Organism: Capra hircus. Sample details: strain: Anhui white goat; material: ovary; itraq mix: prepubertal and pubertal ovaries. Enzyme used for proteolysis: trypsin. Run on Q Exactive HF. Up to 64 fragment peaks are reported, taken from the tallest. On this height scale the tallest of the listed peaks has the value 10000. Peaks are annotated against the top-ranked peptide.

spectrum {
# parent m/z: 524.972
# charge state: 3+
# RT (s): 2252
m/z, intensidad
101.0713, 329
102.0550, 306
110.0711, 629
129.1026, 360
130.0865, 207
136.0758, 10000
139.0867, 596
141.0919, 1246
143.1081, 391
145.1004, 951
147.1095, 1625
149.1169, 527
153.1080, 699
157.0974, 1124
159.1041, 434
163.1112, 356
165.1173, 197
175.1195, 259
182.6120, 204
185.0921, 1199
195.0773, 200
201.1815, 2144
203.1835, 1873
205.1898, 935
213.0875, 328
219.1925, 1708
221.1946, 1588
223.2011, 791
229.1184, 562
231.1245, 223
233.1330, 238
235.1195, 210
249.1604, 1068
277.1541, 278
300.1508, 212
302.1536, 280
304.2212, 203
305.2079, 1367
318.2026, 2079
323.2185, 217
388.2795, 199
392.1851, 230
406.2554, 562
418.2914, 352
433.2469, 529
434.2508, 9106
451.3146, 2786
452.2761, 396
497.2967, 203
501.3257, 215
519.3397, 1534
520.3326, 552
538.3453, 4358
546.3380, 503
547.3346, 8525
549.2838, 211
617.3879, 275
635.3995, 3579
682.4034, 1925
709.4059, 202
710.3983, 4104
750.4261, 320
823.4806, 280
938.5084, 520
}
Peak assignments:
451.3146 → y1
538.3453 → y2
635.3995 → y3
318.2026 → y3^2
750.4261 → y4
434.2508 → b1
547.3346 → b2
710.3983 → b3
823.4806 → b4
938.5084 → b5
520.3326 → y2-H2O
617.3879 → y3-H2O
406.2554 → a1
519.3397 → a2
682.4034 → a3
157.0974 → int(PS-CO)
185.0921 → int(PS)
213.0875 → int(DP)
229.1184 → int(ID)
277.1541 → int(LY)
102.0550 → imm E
136.0758 → imm Y
305.2079 → whole tag
Matches:
* (itraq8)-ELYIDPSK(itraq8) (prob. 99%)
Mods: an iTRAQ 8-plex tag on the N-terminus and an iTRAQ 8-plex tag on K8 | Formula: C58[13C]14H117N15[15N]2O21 | Monoisotopic mass: 1571.9020 Da | Intensity explained: 70% | Bond coverage: 7 of 7